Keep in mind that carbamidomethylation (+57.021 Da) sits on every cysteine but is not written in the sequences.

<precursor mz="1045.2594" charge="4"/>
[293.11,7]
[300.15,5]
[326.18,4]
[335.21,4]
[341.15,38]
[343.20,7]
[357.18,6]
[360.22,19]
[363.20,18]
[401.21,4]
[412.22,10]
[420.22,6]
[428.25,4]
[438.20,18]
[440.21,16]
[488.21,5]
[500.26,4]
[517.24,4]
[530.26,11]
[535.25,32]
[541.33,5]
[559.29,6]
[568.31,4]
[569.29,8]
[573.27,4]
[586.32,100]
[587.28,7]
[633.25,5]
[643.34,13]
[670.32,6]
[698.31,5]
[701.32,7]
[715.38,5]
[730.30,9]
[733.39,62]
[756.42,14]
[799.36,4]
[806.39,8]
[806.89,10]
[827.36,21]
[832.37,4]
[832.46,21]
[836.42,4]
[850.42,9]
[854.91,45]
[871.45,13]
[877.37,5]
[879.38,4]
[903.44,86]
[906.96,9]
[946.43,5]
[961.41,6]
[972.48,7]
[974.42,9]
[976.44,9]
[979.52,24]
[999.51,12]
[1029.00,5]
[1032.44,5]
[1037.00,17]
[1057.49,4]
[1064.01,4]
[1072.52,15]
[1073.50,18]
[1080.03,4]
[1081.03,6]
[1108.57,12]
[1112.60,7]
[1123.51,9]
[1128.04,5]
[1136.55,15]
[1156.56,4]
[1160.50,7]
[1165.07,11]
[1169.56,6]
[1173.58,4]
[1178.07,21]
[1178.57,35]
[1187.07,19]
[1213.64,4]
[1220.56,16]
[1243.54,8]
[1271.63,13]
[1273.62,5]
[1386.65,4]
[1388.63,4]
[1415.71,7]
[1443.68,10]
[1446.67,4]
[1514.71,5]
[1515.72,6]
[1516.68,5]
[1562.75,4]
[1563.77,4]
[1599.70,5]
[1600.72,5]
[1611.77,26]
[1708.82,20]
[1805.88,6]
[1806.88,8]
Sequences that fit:
#1 NTKGELIDQITSDFHLMEAQTPPPAGDYEFVFPENVK: firm
Chemical formula: C188H281N45O61S; Calculated mass: 4176.9990 Da; Precursor mass error: +2.3 ppm; Bond coverage: 28 of 36; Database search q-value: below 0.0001; Neutral mass: 4177.008 Da; Residues the ladder does not order: N1-G4, S12-D13, F14-H15, P33-E34, N35-K37
Peaks accounted for: [(360.22, "y3+"), (586.32, "y5+"), (733.39, "y6+"), (832.46, "y7+"), (979.52, "y8+"), (1108.57, "y9+"), (1271.63, "y10+"), (1386.65, "y11+"), (1443.68, "y12+"), (1514.71, "y13+"), (1611.77, "y14+"), (806.39, "y14++"), (1708.82, "y15+"), (854.91, "y15++"), (1805.88, "y16+"), (903.44, "y16++"), (401.21, "b4+"), (530.26, "b5+"), (643.34, "b6+"), (756.42, "b7+"), (871.45, "b8+"), (999.51, "b9+"), (500.26, "b9++"), (1112.60, "b10+"), (1213.64, "b11+"), (1415.71, "b13+"), (850.42, "b15++"), (906.96, "b16++"), (972.48, "b17++"), (1037.00, "b18++"), (1072.52, "b19++"), (1136.55, "b20++"), (1187.07, "b21++"), (343.20, "y3-NH3+"), (568.31, "y5-H2O+"), (569.29, "y5-NH3+"), (715.38, "y6-H2O+"), (326.18, "b3-H2O+"), (1064.01, "b19-NH3++"), (1128.04, "b20-NH3++"), (1178.07, "b21-H2O++"), (1178.57, "b21-NH3++"), (293.11, "internal YE"), (300.15, "internal GEL"), (341.15, "internal PEN"), (357.18, "internal IDQ"), (363.20, "internal PPPA"), (420.22, "internal PPPAG"), (428.25, "internal KGEL"), (438.20, "internal PPAGD"), (440.21, "internal PENV"), (488.21, "internal FPEN"), (535.25, "internal PPPAGD"), (633.25, "internal PAGDYE"), (806.89, "y14++ M+1"), (1515.72, "y13+ M+1"), (1806.88, "y16+ M+1")]

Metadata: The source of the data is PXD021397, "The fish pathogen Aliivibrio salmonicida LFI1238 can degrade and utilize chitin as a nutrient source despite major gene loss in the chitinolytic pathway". Biological source: Aliivibrio salmonicida LFI1238. Conditions of this sample: strain: LFI1238; medium: minimal medium with 1% beta-chitin as sole carbon source; time: mid-exponential phase. Digestion of the proteins employed trypsin. Measured on Q Exactive (HCD).